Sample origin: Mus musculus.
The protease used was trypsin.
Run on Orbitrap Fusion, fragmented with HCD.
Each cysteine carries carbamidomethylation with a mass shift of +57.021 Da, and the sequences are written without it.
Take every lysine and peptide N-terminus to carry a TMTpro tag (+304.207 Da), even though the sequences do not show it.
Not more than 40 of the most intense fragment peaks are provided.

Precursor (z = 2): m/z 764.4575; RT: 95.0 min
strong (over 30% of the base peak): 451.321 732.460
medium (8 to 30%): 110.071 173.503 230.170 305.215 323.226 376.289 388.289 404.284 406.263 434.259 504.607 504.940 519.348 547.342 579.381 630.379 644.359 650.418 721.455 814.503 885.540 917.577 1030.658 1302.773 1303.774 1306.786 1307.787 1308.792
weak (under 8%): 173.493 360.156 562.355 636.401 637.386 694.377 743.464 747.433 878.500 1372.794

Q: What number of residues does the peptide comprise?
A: 8 residues long.

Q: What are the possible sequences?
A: EIM(ox)IAAQK
Probability: 0.99

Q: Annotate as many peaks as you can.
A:
p-CH4SO(2+)	732.460
y1	451.321
b1	434.259
tag ion	305.215
y4	721.455
b2	547.342
y3	650.418
a2	519.348
y2	579.381
y6-CH4SO	917.577
b3-CH4SO	630.379
b5-CH4SO	814.503
y7-CH4SO	1030.658
b6-CH4SO	885.540
a1	406.263
b3	694.377
b5	878.500
y2-NH3	562.355
b4-CH4SO	743.464